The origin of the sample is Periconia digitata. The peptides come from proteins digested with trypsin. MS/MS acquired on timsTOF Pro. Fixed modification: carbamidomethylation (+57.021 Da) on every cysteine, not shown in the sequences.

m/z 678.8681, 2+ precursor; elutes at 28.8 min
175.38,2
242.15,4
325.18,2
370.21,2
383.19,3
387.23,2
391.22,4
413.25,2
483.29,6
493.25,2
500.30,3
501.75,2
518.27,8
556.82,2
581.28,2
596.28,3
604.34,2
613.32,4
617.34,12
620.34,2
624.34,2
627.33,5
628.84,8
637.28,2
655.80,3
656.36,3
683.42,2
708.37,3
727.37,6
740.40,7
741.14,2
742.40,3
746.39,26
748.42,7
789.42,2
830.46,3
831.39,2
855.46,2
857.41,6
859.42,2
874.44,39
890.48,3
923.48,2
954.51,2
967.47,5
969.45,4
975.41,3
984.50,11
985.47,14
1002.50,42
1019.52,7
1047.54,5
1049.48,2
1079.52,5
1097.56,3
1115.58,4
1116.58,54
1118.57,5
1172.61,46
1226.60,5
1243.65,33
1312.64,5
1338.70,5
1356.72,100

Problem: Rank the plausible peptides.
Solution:
#1 IAGLQQEVEELK | 0.99

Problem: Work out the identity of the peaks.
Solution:
b3: 242.15
LQQ internal: 370.21
b5: 483.29
y8-NH3 2+: 493.25
y8 2+: 501.75
y4: 518.27
y11-H2O 2+: 613.32
y5: 617.34
b7: 740.40
y6: 746.39
y7-NH3: 857.41
y7: 874.44
y8-H2O: 984.50
y8-NH3: 985.47
y8: 1002.50
b10-H2O: 1079.52
b10: 1097.56
y9: 1115.58
y10: 1172.61
y11-NH3: 1226.60
y11: 1243.65
precursor: 1356.72